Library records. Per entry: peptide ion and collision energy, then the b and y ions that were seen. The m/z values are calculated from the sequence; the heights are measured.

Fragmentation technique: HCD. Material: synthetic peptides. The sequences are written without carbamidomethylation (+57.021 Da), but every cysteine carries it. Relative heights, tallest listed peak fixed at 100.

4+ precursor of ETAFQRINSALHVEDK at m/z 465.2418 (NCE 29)
147.113 15 y_1
231.098 3 b_2
262.140 21 y_2
300.159 2 y_8+++
302.135 1 b_3
314.158 21 y_5++
370.701 7 y_6++
391.182 7 y_3
406.219 3 y_7++
427.902 31 y_11+++
449.735 9 y_8++
470.588 100 y_12+++
490.251 20 y_4
506.757 10 y_9++
519.611 88 y_13+++
543.290 57 y_14+++
563.299 3 y_10++
576.972 5 y_15+++
627.310 26 y_5
641.349 7 y_11++
705.378 13 y_12++
733.363 1 b_6
740.394 11 y_6
778.913 7 y_13++
811.431 4 y_7
814.431 1 y_14++
898.463 3 y_8
1012.506 1 y_9

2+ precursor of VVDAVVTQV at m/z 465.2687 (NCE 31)
118.086 36 y_1
199.144 28 b_2
246.145 11 y_2
314.171 25 b_3
347.193 11 y_3
385.208 100 b_4
484.277 44 b_5
583.345 5 b_6

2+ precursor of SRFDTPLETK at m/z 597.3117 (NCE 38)
147.113 43 y_1
244.140 8 b_2
248.160 64 y_2
304.145 5 b_5++
352.672 20 b_6++
377.203 8 y_3
391.209 3 b_3
409.214 4 b_7++
490.287 2 y_4
506.236 77 b_4
524.259 3 b_9++
587.340 9 y_5
607.283 100 b_5
688.388 4 y_6
704.336 4 b_6
803.415 2 y_7
817.420 55 b_7
946.463 63 b_8
950.483 4 y_8
1047.510 4 b_9

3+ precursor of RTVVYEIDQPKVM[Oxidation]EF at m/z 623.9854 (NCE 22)
166.086 58 y_1
258.156 1 b_2
295.129 15 y_2
310.182 3 b_5++
357.224 5 b_3
374.703 24 b_6++
383.694 22 y_6++
431.245 23 b_7++
442.164 8 y_3
447.723 5 y_7++
456.293 32 b_4
488.759 18 b_8++
505.237 8 y_8++
541.233 1 y_4
552.788 12 b_9++
561.779 6 y_9++
601.314 21 b_10++
619.356 28 b_5
626.300 1 y_10++
665.362 2 b_11++
669.328 3 y_5
707.832 1 y_11++
714.896 21 b_12++
748.399 100 b_6
766.380 82 y_6
788.414 65 b_13++
852.935 87 b_14++
861.483 34 b_7
894.439 9 y_7
976.510 16 b_8
1009.466 22 y_8
1104.568 15 b_9
1122.550 3 y_9